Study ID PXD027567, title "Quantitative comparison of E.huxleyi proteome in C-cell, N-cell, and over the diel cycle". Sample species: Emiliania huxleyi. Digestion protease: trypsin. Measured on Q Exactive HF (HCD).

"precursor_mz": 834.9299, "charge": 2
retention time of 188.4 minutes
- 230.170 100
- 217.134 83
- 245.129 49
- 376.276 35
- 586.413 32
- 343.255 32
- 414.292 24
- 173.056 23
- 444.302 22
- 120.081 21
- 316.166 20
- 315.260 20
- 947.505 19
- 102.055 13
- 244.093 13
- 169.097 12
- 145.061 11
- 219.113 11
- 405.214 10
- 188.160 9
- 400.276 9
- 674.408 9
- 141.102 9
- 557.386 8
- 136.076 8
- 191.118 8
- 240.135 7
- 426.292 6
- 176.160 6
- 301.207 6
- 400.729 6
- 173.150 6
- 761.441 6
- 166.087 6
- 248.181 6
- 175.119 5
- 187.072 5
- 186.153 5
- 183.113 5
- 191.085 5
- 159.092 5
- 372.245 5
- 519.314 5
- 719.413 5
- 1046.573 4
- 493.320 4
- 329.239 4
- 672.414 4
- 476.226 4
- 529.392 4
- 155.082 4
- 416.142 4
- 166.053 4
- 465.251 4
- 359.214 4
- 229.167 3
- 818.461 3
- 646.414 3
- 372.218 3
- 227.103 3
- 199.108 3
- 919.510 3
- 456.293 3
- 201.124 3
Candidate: (tmt)-IAPYSGEVM(ox)APFAA, very high
Mods: a TMT 6/10/11-plex tag on the N-terminus and oxidation on M9 | Chemical formula: C74[13C]4H118N15[15N]O22S | Calculated mass: 1667.8432 Da | Bond coverage: 8 of 13 | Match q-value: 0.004 | Source protein: Light harvesting protein (Lhcf24, R1DAV6) | Residues: 239-252 | Residues the ladder does not order: P3-Y4, M9-A10, P11-A14
Labelled peaks:
imm. E 102.055
imm. F 120.081
imm. Y 136.076
cleaved tag 230.170
a1 315.260
int(APF) 316.166
b1 343.255
y4 405.214
b2 414.292
a4 646.414
b4 674.408
b5 761.441
b6 818.461
a7 919.510
b7 947.505
b8 1046.573